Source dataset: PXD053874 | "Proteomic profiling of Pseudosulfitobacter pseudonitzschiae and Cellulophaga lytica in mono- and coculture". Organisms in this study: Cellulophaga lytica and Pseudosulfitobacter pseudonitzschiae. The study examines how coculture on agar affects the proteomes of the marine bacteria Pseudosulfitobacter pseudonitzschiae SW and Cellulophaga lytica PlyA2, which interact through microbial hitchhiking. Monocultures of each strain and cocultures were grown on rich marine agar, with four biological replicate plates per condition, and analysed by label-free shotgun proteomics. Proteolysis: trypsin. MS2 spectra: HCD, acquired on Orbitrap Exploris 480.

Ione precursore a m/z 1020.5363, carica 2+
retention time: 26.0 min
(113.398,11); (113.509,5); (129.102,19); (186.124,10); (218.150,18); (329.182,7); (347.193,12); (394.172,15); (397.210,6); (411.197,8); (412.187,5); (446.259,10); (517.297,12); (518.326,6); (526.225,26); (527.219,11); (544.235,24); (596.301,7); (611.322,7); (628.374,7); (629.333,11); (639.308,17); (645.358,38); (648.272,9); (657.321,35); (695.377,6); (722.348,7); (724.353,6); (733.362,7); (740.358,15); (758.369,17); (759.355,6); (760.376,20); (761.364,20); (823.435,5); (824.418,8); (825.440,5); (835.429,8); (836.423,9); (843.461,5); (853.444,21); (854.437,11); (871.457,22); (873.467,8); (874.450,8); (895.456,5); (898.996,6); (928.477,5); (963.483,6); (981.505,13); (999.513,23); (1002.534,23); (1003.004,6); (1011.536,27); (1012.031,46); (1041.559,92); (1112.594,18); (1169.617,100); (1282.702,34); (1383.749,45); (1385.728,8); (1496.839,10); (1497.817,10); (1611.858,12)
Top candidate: ENGKDITIGAPAIDGAAVEAK (confidence 99%)
Modified residues: none
Formula: C87H146N24O32
Precursor mass error: +2.2 ppm
Bond coverage: 14 of 20
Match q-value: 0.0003
Precursor neutral mass: 2039.058 Da
Cleavage: one end was not made by the enzyme
Order not fixed by the main ion series: E1-N2, G3-K4, P11-A12, I13-D14, G15-A16, A20-K21
Fragment matches: 129.102: y_1-H2O, 186.124: int. GK, 218.150: y_2, 329.182: y_3-H2O, 347.193: y_3, 397.210: int. PAID, 411.197: b_4-H2O, 412.187: b_4-NH3, 446.259: y_4, 517.297: y_5, 526.225: b_5-H2O, 544.235: b_5, 639.308: b_6-H2O, 645.358: y_7, 657.321: b_6, 740.358: b_7-H2O, 758.369: b_7, 843.461: a_8, 853.444: b_8-H2O, 871.457: b_8, 873.467: y_9, 898.996: y_19++, 928.477: b_9, 981.505: b_10-H2O, 999.513: b_10, 1011.536: precursor-H2O++, 1012.031: precursor-NH3++, 1041.559: y_11, 1112.594: y_12, 1169.617: y_13, 1282.702: y_14, 1383.749: y_15, 1496.839: y_16, 1611.858: y_17